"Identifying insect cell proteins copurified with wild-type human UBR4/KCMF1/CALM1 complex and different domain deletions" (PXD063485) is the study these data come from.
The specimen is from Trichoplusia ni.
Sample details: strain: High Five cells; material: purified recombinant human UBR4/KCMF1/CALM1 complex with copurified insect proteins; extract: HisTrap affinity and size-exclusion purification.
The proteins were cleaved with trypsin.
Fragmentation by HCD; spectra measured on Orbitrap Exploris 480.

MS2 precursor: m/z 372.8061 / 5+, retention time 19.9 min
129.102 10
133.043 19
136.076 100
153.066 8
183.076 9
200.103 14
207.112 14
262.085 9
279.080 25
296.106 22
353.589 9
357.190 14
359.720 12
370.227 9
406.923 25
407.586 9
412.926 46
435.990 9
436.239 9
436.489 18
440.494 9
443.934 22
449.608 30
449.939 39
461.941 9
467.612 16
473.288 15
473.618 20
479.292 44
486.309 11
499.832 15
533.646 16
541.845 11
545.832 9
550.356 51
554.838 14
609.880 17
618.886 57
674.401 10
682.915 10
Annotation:
mz,ion
499.832,y8^2+
550.356,y9^2+ +T
618.886,y10^2+ +H
412.926,y10^3+
682.915,y11^2+ +Q
479.292,y12^3+ +A
533.646,y13^3+ +Y
262.085,b2 +TC[+57.0215]
129.102,y1-H2O
541.845,y9-NH3^2+
609.880,y10-H2O^2+
674.401,y11-NH3^2+
200.103,internal AQ
133.043,immonium C(cam)
136.076,immonium Y
Proposed sequence: TC[+57.0215]YAQHTQVRAIRKK, 90%
PTMs: carbamidomethylation on C2; Monoisotopic mass: 1858.9948 Da; Precursor error: -0.4 ppm; Matched intensity: 53%; Cleavages seen: 6 of 14; Protein match: Small ribosomal subunit protein eS1 (LOC113498677, A0A7E5W2S7); Neutral mass: 1858.994 Da; Order not shown by the fragments: T1-C2, Q8-K15